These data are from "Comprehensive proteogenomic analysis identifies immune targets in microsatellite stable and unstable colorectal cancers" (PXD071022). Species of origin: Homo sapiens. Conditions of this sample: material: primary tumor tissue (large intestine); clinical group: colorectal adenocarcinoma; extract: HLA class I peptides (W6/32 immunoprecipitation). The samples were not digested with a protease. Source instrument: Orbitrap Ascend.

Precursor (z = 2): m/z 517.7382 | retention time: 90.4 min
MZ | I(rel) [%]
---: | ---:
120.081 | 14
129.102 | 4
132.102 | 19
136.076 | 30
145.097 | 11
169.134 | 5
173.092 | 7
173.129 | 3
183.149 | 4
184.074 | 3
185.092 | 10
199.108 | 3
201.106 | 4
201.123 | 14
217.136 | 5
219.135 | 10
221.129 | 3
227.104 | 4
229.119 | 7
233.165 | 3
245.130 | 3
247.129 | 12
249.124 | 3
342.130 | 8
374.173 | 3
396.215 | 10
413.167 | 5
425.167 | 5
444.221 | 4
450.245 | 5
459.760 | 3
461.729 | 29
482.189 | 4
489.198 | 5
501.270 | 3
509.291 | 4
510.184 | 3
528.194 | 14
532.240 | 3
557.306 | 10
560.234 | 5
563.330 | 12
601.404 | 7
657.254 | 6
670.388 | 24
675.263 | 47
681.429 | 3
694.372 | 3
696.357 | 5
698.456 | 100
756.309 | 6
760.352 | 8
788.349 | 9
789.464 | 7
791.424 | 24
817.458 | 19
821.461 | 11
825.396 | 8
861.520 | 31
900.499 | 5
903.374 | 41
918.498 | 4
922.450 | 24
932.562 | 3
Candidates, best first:
1) FPEDADIDL, probability 0.99
Mods: none; Elemental formula: C46H67N9O18; Bonds covered: 7 of 8; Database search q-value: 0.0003; Protein: Peptidyl-prolyl cis-trans isomerase D (PPID, Q08752); Location: 205-213; Order not fixed by the main ion series: F1-P2
Ion assignments: 120.081 imm. F | 132.102 y1 | 217.136 a2 | 229.119 y2-H2O | 245.130 b2 | 247.129 y2 | 342.130 PED internal | 374.173 b3 | 413.167 PEDA internal | 489.198 b4 | 528.194 PEDAD internal | 532.240 a5 | 560.234 b5 | 657.254 b6-H2O | 675.263 b6 | 760.352 a7 | 788.349 b7 | 903.374 b8